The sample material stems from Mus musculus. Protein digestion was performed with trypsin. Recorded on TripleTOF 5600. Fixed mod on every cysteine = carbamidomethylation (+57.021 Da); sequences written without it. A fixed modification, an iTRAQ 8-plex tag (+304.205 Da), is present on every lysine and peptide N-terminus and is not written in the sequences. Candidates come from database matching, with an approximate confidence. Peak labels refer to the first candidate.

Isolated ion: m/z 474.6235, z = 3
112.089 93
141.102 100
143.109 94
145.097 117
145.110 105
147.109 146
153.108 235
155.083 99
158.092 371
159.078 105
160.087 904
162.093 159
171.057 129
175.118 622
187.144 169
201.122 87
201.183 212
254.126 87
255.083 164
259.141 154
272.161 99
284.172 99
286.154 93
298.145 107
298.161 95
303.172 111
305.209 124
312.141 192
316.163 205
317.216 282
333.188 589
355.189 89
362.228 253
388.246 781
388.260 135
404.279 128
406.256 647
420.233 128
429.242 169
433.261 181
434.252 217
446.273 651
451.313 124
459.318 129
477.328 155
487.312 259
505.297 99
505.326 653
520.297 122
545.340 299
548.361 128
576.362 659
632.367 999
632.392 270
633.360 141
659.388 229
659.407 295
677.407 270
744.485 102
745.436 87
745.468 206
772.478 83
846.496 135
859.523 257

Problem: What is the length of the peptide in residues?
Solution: Residues: 11.

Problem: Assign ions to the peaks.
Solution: y1 +R at 175.118 | y3 +GT at 333.188 | y4 +L at 446.273 | y5 +V at 545.340 | y6 +S at 632.367 | y7 +L at 745.468 | y8 +T at 846.496 | b1 +T at 406.256 | b2 +V at 505.326 | b3 +A at 576.362 | b4 +T at 677.407 | y1-17 at 158.092 | y2-17 at 259.141 | y3-17 at 316.163 | y4-17 at 429.242 | b2-18 at 487.312 | b4-18 at 659.407 | b5-18 at 772.478 | b6-18 at 859.523 | a2 at 477.328 | a3 at 548.361 | int LS at 201.122 | int VAT at 272.161 | tag ion at 305.209

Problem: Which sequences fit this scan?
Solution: TVATLSVLGTR
Probability correct: 0.99
Runners-up: none close

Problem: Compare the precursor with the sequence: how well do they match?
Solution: -4.9 ppm, based on a calculated m/z of 474.6258.

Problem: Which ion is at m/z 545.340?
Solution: m/z 545.340, ion y5, the last 5 residues (VLGTR), charge 1+.

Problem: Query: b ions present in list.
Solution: b1, b2, b3 and b4.

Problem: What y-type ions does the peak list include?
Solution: y1, y3, y4, y5, y6, y7 and y8.